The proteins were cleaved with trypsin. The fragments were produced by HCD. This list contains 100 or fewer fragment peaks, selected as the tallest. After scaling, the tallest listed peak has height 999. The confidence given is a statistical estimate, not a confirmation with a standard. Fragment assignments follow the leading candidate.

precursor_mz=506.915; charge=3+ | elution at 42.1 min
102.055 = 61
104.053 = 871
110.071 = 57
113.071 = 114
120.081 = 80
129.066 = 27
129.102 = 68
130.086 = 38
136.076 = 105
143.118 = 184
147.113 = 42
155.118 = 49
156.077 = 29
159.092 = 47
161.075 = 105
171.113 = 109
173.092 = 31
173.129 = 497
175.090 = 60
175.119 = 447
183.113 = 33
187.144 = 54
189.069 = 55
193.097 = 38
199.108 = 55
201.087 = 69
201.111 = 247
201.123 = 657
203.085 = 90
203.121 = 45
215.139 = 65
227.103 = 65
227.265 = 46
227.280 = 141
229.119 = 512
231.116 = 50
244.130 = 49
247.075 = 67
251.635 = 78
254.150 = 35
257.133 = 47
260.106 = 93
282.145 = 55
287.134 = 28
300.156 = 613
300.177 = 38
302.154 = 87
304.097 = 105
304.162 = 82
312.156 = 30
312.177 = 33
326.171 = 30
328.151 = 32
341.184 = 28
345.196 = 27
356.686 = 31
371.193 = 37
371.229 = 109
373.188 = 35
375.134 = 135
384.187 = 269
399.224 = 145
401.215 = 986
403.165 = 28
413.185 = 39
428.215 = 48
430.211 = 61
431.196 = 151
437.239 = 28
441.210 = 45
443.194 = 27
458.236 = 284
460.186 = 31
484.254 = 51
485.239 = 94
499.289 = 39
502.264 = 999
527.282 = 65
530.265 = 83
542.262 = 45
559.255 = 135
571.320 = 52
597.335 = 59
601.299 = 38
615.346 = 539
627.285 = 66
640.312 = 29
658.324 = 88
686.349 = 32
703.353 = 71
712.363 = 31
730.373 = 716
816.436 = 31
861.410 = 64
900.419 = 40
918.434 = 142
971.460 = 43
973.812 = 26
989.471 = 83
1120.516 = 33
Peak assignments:
y1 +R 175.12
y2 +E 304.16
y3 +P 401.22
y3²⁺ 201.11
y4 +T 502.26
y4²⁺ 251.64
y5 +I 615.35
y6 +D 730.37
y7 +M 861.41
y8 +G 918.43
y9 +A 989.47
y10 +M 1120.52
b2 +ID 229.12
b3 +A 300.16
b4 +V 399.22
b5 +M 530.27
b6 +A 601.30
b7 +G 658.32
y2-NH3 287.13
y3-NH3 384.19
y4-H2O 484.25
y4-NH3 485.24
y5-H2O 597.34
y6-H2O 712.36
y6-H2O²⁺ 356.69
y8-H2O 900.42
y9-H2O 971.46
b3-H2O 282.15
b7-H2O 640.31
a2 201.12
a4 371.23
AG internal 129.07
AV-CO internal 143.12
GM-CO internal 161.08
AV internal 171.11
MA-CO internal 175.09
IT-CO internal 187.14
GM internal 189.07
TP internal 199.11
MA internal 203.09
VM-CO internal 203.12
IT internal 215.14
PE internal 227.10
VM internal 231.12
MD internal 247.08
MAG internal 260.11
AVM internal 302.15
GMD internal 304.10
TPE internal 328.15
AVMA internal 373.19
AGMD internal 375.13
Imm-E 102.06
Imm-M 104.05
Rank 1: IDAVMAGMDITPER (confidence 0.85)
PTMs: none; Monoisotopic mass: 1517.7218 Da; Cleavages seen: 12 of 13; Measured neutral mass: 1517.723 Da; Order taken from the database: I1-D2